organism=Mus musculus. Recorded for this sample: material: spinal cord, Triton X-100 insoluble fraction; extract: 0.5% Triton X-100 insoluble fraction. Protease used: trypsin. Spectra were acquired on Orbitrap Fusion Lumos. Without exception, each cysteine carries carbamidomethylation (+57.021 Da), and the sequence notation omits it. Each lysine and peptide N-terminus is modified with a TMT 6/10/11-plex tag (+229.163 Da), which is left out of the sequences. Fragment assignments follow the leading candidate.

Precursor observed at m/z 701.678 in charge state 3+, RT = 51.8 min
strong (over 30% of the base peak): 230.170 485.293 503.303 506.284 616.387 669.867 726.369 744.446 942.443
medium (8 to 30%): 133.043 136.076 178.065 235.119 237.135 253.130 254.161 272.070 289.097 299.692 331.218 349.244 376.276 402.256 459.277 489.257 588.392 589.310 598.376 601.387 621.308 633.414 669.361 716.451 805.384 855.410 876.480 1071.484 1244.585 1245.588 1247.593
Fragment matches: y2 = 253.130, y4 = 506.284, y6 = 726.369, y7 = 855.410, y8 = 942.443, y9 = 1071.484, b1 = 331.218, b2 = 402.256, b3 = 503.303, b4 = 616.387, b5 = 744.446, y2-H2O = 235.119, y4-NH3 = 489.257, b3-H2O = 485.293, b4-H2O = 598.376, a4 = 588.392, a5 = 716.451, int. PR = 254.161, int. QC = 289.097, imm. C(cam) = 133.043, imm. Y = 136.076, cleaved tag = 230.170
What it could be:
1) TATLQCQESEGYPRPH | 0.99
Modified residues: only the fixed ones
Share of listed intensity explained: 73%
Backbone bonds with an ion: 11 of 15
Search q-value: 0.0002
Precursor neutral mass: 2102.012 Da